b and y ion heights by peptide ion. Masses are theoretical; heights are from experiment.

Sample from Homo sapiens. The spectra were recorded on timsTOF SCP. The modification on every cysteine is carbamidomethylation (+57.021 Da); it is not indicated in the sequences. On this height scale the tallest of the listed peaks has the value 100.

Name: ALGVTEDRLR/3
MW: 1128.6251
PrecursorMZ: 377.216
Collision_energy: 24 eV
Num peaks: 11
280.17 78 y(4)^2
288.20 69 y(2)
341.22 75 b(4)
344.69 72 y(5)^2
395.21 55 y(6)^2
444.30 7 y(3)
444.75 63 y(7)^2
473.26 100 y(8)^2
529.80 54 y(9)^2
559.33 14 y(4)
789.42 35 y(6)

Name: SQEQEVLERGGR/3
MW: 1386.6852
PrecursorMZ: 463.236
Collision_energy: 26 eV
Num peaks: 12
216.10 48 b(2)
289.16 45 y(3)
344.20 58 y(6)^2
345.14 37 b(3)
393.73 77 y(7)^2
445.26 40 y(4)
458.25 65 y(8)^2
473.20 59 b(4)
522.28 71 y(9)^2
586.80 100 y(10)^2
602.24 29 b(5)
687.39 29 y(6)

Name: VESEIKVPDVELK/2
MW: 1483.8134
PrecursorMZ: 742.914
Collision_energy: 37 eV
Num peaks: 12
260.20 64 y(2)
445.19 91 b(4)
488.31 52 y(4)
558.28 100 b(5)
700.39 40 y(6)
785.44 65 b(7)
799.46 53 y(7)
882.49 58 b(8)
927.55 26 y(8)
997.52 56 b(9)
1225.63 16 b(11)
1256.71 42 y(11)

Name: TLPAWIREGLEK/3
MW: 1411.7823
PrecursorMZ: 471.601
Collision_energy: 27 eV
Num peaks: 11
276.16 57 y(2)
446.26 27 y(4)
515.79 46 y(8)^2
551.31 79 y(9)^2
575.30 42 y(5)
599.83 100 y(10)^2
656.37 29 y(11)^2
731.40 55 y(6)
844.49 41 y(7)
1030.57 16 y(8)
1101.61 40 y(9)

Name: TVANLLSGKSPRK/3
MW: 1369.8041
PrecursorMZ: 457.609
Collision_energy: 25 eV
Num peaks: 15
386.20 11 b(4)
400.27 21 y(3)
436.77 21 y(8)^2
486.28 20 b(10)^2
487.30 9 y(4)
493.31 22 y(9)^2
499.29 13 b(5)
550.33 8 y(10)^2
585.85 100 y(11)^2
615.39 11 y(5)
672.42 23 y(6)
759.45 40 y(7)
872.53 9 y(8)
985.62 12 y(9)
1170.70 2 y(11)

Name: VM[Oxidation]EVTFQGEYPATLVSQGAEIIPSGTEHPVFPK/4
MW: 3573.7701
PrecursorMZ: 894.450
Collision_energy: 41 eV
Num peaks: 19
376.15 100 b(3)
391.23 70 y(3)
475.22 68 b(4)
576.27 14 b(5)
587.36 59 y(5)
598.31 49 y(11)^2
654.85 38 y(12)^2
723.34 19 b(6)
839.94 56 y(16)^2
851.40 52 b(7)
908.42 48 b(8)
947.49 78 y(18)^2
954.50 59 y(8)
997.02 54 y(19)^2
1037.46 27 b(9)
1098.56 44 y(10)
1195.61 70 y(11)
1200.52 75 b(10)
1308.69 30 y(12)

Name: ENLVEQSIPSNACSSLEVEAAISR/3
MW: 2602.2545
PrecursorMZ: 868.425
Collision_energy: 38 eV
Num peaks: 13
357.18 64 b(3)
437.74 74 y(8)^2
446.27 24 y(4)
517.31 82 y(5)
537.79 100 y(10)^2
585.29 33 b(5)
646.35 49 y(6)
713.35 79 b(6)
745.42 36 y(7)
845.91 81 y(16)^2
874.46 48 y(8)
913.46 38 b(8)
987.55 33 y(9)

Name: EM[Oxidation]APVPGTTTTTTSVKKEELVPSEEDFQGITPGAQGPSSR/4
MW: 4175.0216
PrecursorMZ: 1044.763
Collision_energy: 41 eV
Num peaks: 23
277.09 48 b(2)
348.12 35 b(3)
380.19 38 y(8)^2
428.72 100 y(9)^2
446.24 42 y(4)
479.24 56 y(10)^2
503.26 46 y(5)
544.24 19 b(5)
564.29 26 y(12)^2
631.32 36 y(6)
702.35 23 y(7)
799.37 31 b(8)
823.89 37 y(16)^2
856.43 54 y(9)
957.47 38 y(10)
980.46 29 y(19)^2
1070.56 12 y(11)
1109.07 23 b(21)^2
1127.58 23 y(12)
1330.15 38 b(25)^2
1461.20 32 b(27)^2
1610.28 11 b(30)^2
1618.80 4 b(16)

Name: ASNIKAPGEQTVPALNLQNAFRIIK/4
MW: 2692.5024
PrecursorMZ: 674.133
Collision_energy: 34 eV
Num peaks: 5
585.34 62 b(6)
700.92 74 y(12)^2
749.45 100 y(13)^2
861.53 55 y(7)
868.45 79 b(9)